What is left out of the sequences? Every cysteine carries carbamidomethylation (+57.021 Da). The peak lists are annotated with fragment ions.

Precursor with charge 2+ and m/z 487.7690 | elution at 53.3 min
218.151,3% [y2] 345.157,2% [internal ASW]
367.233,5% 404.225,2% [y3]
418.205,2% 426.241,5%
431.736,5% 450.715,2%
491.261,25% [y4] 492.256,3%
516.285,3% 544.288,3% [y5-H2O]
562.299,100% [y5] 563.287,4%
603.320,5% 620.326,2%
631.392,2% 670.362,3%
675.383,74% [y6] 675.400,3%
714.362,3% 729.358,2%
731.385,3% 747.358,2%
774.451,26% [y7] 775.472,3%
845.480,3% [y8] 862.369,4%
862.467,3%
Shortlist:
- EAVIASWAK, firm
Backbone bonds with an ion: 7 of 8
Observed mass: 973.523 Da
Order taken from the database: A8-K9

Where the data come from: Digestion of the proteins employed trypsin. Mass spectrometer: timsTOF HT.